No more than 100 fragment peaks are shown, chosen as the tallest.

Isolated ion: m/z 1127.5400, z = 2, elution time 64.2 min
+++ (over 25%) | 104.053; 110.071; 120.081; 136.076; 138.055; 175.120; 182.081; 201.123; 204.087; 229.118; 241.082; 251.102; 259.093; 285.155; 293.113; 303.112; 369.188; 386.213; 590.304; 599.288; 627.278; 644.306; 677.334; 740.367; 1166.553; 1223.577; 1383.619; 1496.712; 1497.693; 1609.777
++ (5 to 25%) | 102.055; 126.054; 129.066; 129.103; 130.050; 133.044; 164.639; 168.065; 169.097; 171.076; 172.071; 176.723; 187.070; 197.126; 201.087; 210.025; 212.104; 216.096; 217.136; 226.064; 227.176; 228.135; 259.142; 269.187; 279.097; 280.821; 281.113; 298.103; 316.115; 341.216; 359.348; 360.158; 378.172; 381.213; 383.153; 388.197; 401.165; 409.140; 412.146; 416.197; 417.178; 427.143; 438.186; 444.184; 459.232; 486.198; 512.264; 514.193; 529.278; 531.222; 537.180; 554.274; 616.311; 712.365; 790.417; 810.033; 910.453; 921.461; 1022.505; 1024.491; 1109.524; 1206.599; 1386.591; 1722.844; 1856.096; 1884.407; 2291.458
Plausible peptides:
1) DLMGNILLC[Carbamidomethyl]GGSTMLSGFPNR as its M+1 isotope, probability 90%
Elemental formula: C95H157N27O30S3; Explained intensity: 58%; Cleavages seen: 17 of 20; Measured neutral mass: 2253.065 Da (M+1 peak); Residues the ladder does not order: D1-L2, G17-F18, P19-N20
Marked peaks:
104.053: imm. M
120.081: imm. F
133.044: imm. C(cam)
172.071: GN internal
175.120: y1
201.123: a2
212.104: PN internal
227.176: IL internal
228.135: NI internal
229.118: b2
285.155: GNI internal
303.112: MGN internal
341.216: NIL internal
360.158: b3
369.188: y3-NH3
386.213: y3
416.197: LMGN internal
417.178: b4
514.193: b5-NH3
531.222: b5
590.304: y5
616.311: a6
627.278: b6-NH3
644.306: b6
677.334: y6
740.367: b7-NH3
790.417: y7
910.453: y17-NH3++
921.461: y8
1022.505: y9
1109.524: y10
1166.553: y11
1223.577: y12
1383.619: y13
1496.712: y14
1609.777: y15
1722.844: y16

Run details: Taxonomy: Homo sapiens. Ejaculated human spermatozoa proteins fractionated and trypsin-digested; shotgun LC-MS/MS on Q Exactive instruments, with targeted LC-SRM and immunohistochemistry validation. Sample conditions: material: ejaculated spermatozoa. Protein cleavage by trypsin. The spectra were recorded with HCD fragmentation.